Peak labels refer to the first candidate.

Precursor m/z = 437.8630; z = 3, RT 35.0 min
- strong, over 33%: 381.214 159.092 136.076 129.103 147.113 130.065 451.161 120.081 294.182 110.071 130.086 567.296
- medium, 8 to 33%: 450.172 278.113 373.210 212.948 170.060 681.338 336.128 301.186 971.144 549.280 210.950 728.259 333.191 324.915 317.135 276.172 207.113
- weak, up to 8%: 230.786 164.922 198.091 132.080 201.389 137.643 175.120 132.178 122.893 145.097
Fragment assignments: 147.113: y1 +K, 294.182: y2 +F, 381.214: y3 +S, 567.296: y4 +W, 681.338: y5 +N, 129.103: y1-H2O, 130.086: y1-NH3, 276.172: y2-H2O, 549.280: y4-H2O, 198.091: b2-H2O, 336.128: b3-NH3, 450.172: b4-H2O, 451.161: b4-NH3, 728.259: b6-NH3, 278.113: int. YN, 110.071: Imm-H, 120.081: Imm-F, 136.076: Imm-Y, 159.092: Imm-W
Matches:
1) QSHDYNWSFK - very high
Molecular formula: C60H78N16O18; Bonds covered: 5 of 9; From protein: Serine palmitoyltransferase 2 (SPTLC2, O15270); Organism: Homo sapiens; Observed mass: 1310.567 Da; Order taken from the database: Q1-Y5

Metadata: Organism(s): Homo sapiens. Peptides were generated by digestion with trypsin. The fragments were produced by HCD.